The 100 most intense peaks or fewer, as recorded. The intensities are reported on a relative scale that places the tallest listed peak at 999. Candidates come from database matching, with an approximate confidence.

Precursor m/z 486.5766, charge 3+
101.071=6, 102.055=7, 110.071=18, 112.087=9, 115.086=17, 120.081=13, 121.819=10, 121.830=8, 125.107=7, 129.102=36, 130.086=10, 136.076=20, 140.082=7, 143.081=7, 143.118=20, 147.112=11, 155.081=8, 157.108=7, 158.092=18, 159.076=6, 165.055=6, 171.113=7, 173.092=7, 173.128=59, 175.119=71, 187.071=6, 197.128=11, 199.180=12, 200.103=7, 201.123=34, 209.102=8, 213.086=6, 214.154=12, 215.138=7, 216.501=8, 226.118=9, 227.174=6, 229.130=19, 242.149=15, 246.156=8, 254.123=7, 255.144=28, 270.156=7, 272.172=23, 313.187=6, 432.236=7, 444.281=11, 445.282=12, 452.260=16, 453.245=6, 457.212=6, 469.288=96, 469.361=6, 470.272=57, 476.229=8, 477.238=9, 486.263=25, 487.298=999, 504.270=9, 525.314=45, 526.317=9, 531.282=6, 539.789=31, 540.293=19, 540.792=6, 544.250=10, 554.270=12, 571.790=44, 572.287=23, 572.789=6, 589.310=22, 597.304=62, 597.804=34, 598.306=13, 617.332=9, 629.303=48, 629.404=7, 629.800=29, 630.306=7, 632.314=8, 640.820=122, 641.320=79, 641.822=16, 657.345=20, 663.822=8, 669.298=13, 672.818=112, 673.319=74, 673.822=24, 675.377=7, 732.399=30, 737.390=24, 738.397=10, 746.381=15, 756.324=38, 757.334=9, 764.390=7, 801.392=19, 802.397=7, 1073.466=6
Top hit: ISDANRPDIGM[Oxidation]PR (confidence 0.99)
Calculated monoisotopic mass: 1456.7093 Da
Matched intensity: 38%
Annotation: Imm-R-NH3 at 112.09, y1-H2O at 157.11, y1-NH3 at 158.09, a2 at 173.13, y1 at 175.12, b2 at 201.12, y2-NH3 at 255.14, y2 at 272.17, internal-DANR at 457.21, y4 at 476.23, y5-CH4SO at 525.31, y5-CH4SO M+1 at 526.32, y10-CH4SO 2+ at 539.79, y10-CH4SO 2+ M+1 at 540.29, y10-CH4SO 2+ M+2 at 540.79, y10 2+ at 571.79, y10 2+ M+1 at 572.29, y10 2+ M+2 at 572.79, y5 at 589.31, y11-CH4SO 2+ at 597.30, y11-CH4SO 2+ M+1 at 597.80, y11-CH4SO 2+ M+2 at 598.31, y11 2+ at 629.30, y11 2+ M+1 at 629.80, y11 2+ M+2 at 630.31, y12-CH4SO 2+ at 640.82, y12-CH4SO 2+ M+1 at 641.32, y12-CH4SO 2+ M+2 at 641.82, y12 2+ at 672.82, y12 2+ M+1 at 673.32, y12 2+ M+2 at 673.82, y7-CH4SO at 737.39, y7-CH4SO M+1 at 738.40, y7 at 801.39, y7 M+1 at 802.40

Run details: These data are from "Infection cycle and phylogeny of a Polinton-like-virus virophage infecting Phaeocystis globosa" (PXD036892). Experimental condition: method: Q Exactive HF. Proteins were subjected to digestion with trypsin. Dissociation method: HCD.